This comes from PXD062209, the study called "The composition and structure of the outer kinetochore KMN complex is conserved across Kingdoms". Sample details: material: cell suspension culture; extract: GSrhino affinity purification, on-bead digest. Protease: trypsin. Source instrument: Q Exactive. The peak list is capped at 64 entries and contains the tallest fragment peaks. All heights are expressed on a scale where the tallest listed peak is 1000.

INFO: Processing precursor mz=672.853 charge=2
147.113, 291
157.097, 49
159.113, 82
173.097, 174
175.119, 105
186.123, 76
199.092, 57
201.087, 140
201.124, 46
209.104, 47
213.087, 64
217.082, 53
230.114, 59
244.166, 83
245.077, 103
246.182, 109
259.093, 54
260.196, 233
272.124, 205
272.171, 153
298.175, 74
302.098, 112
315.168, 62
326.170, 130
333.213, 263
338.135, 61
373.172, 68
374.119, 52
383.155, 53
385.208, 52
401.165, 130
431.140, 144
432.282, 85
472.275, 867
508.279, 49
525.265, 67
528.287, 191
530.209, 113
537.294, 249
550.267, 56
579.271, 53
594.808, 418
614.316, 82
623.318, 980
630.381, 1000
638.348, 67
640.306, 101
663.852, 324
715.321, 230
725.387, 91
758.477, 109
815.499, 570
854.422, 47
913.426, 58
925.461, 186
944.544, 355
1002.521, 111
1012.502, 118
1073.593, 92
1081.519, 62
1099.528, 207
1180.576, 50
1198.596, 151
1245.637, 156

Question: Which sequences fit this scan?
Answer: VGDEEGKPTVSVK 99%

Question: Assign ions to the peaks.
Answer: 147.113: y1 +K, 246.182: y2 +V, 333.213: y3 +S, 432.282: y4 +V, 630.381: y6 +PT, 758.477: y7 +K, 815.499: y8 +G, 944.544: y9 +E, 1073.593: y10 +E, 537.294: y10++, 594.808: y11++ +D, 1245.637: y12 +G, 623.318: y12++, 157.097: b2 +VG, 272.124: b3 +D, 401.165: b4 +E, 530.209: b5 +E, 715.321: b7 +GK, 913.426: b9 +PT, 1012.502: b10 +V, 1099.528: b11 +S, 550.267: b11++, 1198.596: b12 +V, 528.287: y10-H2O++, 614.316: y12-H2O++, 383.155: b4-H2O, 1081.519: b11-H2O, 1180.576: b12-H2O, 373.172: a4, 663.852: precursor-H2O++, 186.123: internal GK, 201.124: internal TV, 217.082: internal DE-CO, 245.077: internal DE, 259.093: internal EE, 298.175: internal PTV, 302.098: internal GDE, 315.168: internal EGK, 374.119: internal DEE, 385.208: internal PTVS, 431.140: internal GDEE

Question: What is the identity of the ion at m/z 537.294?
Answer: That's y10++ at m/z 537.294, in other words the last 10 residues (EEGKPTVSVK), charge 2+.

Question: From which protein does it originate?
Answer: Peptidyl-prolyl cis-trans isomerase CYP95 (CYP95, Q8RWY7), residues 156 to 168; the same sequence is also encoded elsewhere (other genes: 3).

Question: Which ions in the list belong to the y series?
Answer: y1, y2, y3, y4, y6, y7, y8, y9, y10, y11 and y12.

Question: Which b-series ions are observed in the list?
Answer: b2, b3, b4, b5, b7, b9, b10, b11 and b12.